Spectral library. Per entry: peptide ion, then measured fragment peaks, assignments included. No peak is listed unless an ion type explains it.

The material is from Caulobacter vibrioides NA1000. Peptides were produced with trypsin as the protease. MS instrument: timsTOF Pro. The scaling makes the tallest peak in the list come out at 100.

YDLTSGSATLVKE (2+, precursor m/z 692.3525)
251.099:13(a2)  276.152:40(y2)
279.095:51(b2)  330.164:4(internal-DLT)
364.187:6(a3)  375.223:9(y3)
392.181:28(b3)  475.217:19(b4-18)
488.312:16(y4)  493.228:36(b4)
553.310:11(y11(2+))  562.252:16(b5-18)
589.355:26(y5)  619.268:8(b6-18)
637.277:6(b6)  660.388:21(y6)
724.317:5(b7)  747.426:20(y7)
795.355:6(b8)  804.445:59(y8)
873.466:11(y9-18)  878.389:11(b9-18)
891.478:100(y9)  896.405:4(b9)
991.472:12(b10-18)  992.526:78(y10)
1009.479:4(b10)  1087.597:10(y11-18)
1090.538:12(b11-18)  1105.610:33(y11)
1108.557:8(b11)  1220.633:17(y12)
1383.703:35(parent)
Match confidence: high, 99%

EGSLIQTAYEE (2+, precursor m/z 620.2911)
256.088:26(b3-18)  259.090:44(y2-18)
274.105:26(b3)  336.153:26(internal-TAY)
369.172:30(b4-18)  387.186:39(b4)
422.148:35(y3-18)  500.268:78(b5)
628.328:81(b6)  711.368:47(b7-18)
722.306:79(y6-18)  740.302:81(y6)
782.400:100(b8-18)  800.422:90(b8)
945.462:66(b9-18)
Match confidence: high, 99%

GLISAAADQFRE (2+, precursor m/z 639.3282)
371.232:16(b4)  418.702:20(y7(2+))
442.266:18(b5)  454.211:16(y8(2+))
554.275:21(y10(2+))  579.284:25(y4)
765.354:56(y6)  836.395:61(y7)
907.427:46(y8)  994.454:100(y9)
Match confidence: high, 99%

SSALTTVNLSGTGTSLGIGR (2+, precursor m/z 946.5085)
228.096:16(b3-18)  402.246:78(y4)
442.231:17(b5-18)  460.234:35(b5)
515.330:41(y5)  561.283:27(b6)
602.364:30(y6)  642.346:90(b7-18)
660.352:65(b7)  703.403:15(y7)
757.377:12(b8-17)  760.430:66(y8)
815.437:18(y17-17(2+))  823.947:12(y17(2+))
869.456:24(b9-18)  887.485:51(b9)
894.470:12(y19-17(2+))  918.497:88(y10)
974.525:35(b10)  1005.534:45(y11)
1031.531:12(b11)  1118.616:28(y12)
1232.667:100(y13)  1331.735:23(y14)
Match confidence: high, 98%